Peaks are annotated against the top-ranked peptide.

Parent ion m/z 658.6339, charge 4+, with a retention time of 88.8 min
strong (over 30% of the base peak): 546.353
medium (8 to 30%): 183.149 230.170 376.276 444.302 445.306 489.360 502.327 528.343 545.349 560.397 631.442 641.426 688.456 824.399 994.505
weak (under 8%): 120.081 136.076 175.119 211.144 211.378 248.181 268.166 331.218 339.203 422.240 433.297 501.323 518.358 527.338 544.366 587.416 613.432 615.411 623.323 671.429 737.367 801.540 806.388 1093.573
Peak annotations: 376.276 y1 +K(+229.16) | 489.360 y2 +I | 560.397 y3 +A | 688.456 y4 +Q | 801.540 y5 +I | 623.323 b3 +(+229.16)-ETY | 737.367 b4 +N | 824.399 b5 +S | 994.505 b7 +LG | 1093.573 b8 +V | 671.429 y4-NH3 | 806.388 b5-H2O | 331.218 a1 | 268.166 internal PIG | 339.203 internal PIGA | 136.076 immonium Y | 230.170 cleaved tag
Leading candidate: (+229.16)-ETYNSLGVPIGATVQAIQAIK(+229.16)
Confidence: 0.98
Chemical formula: C113[13C]8H201N27[15N]2O35
Calculated mass: 2630.5049 Da
Matched intensity: 32%
Bond coverage: 10 of 20
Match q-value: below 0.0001
Protein: Allophycocyanin beta chain (apcB, P06113)
Species: Synechococcus sp.
Observed mass: 2630.506 Da
Order taken from the database: E1-Y3, L6-G7, P9-A16

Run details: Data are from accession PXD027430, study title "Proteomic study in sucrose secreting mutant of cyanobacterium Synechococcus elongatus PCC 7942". In terms of species, the sample is from Synechococcus elongatus PCC 7942 = FACHB-805. The sample: strain: PCC 7942. Proteins were proteolysed with trypsin. Spectra were acquired on Q Exactive HF.